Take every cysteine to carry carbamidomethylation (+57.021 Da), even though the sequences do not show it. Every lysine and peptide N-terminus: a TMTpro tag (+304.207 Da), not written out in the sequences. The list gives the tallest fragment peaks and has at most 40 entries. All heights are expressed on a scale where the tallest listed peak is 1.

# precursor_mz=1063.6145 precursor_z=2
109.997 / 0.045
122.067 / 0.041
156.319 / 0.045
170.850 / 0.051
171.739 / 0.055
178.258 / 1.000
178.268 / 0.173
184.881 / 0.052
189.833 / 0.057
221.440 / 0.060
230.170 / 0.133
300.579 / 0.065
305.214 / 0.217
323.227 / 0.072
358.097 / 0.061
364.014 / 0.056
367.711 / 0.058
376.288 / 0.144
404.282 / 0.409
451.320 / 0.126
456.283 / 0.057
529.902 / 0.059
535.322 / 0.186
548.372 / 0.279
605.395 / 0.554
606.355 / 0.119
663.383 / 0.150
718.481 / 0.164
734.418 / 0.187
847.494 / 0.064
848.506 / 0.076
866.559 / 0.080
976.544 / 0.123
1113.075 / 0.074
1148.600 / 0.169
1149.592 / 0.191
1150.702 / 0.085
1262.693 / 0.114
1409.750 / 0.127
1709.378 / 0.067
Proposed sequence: VMAGALEGDIFIGPK
Certainty: leaning, 70%
Also possible: VMAGALEGDLFIGPK (doubtful, 30%)
These differ only by I and L, which have the same mass.
Measured neutral mass: 2125.214 Da
Matched peaks, taking the likeliest candidate:
305.214 cleaved tag
376.288 a1
404.282 b1
451.320 y1
535.322 b2
548.372 y2
605.395 y3
606.355 b3
663.383 b4
718.481 y4
734.418 b5
847.494 b6
976.544 b7
1148.600 b9
1262.693 y9-NH3

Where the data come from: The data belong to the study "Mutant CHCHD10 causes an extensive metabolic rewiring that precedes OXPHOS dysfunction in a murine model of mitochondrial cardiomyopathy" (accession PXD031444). The sample originates from Mus musculus. Sample conditions: material: heart. Protein digestion was performed with trypsin. Instrument = Orbitrap Fusion Lumos; fragmentation = HCD.